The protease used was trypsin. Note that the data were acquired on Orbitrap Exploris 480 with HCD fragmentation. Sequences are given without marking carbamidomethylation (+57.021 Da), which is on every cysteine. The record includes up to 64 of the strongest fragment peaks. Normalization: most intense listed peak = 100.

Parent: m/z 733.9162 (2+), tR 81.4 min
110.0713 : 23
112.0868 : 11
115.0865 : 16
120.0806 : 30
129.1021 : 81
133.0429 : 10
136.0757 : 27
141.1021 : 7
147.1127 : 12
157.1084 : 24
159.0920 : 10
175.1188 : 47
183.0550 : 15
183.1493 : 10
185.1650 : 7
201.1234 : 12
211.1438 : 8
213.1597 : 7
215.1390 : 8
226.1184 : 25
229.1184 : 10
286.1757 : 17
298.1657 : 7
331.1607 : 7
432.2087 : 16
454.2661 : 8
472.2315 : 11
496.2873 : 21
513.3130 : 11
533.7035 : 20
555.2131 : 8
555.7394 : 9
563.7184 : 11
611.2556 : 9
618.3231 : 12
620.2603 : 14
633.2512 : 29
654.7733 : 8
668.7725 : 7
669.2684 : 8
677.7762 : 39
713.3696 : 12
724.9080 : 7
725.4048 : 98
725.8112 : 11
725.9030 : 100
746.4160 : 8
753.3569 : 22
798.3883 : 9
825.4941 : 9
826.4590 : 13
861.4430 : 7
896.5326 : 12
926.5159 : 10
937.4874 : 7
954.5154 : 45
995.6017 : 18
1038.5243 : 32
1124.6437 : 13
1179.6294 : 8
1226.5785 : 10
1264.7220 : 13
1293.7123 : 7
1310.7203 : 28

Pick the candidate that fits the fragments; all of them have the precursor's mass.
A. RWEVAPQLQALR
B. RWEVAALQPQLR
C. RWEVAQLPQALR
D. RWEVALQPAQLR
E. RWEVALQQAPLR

(B)
Matched b and y ion counts: 8 for A, 12 for B, 8 for C, 8 for D and 8 for E.

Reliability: 0.99
Assignments: 175.12: y1 | 513.31: y4 | 825.49: y7 | 896.53: y8 | 995.60: y9 | 1124.64: y10 | 1310.72: y11 | 472.23: b3 | 713.37: b6 | 826.46: b7 | 954.52: b8 | 1179.63: b10 | 157.11: y1-H2O | 496.29: y4-NH3 | 937.49: b8-NH3 | 926.52: a8 | 724.91: precursor-H2O++ | 725.40: precursor-NH3++ | 112.09: R-NH3 immonium | 159.09: W immonium | 725.90: precursor-NH3++ M+1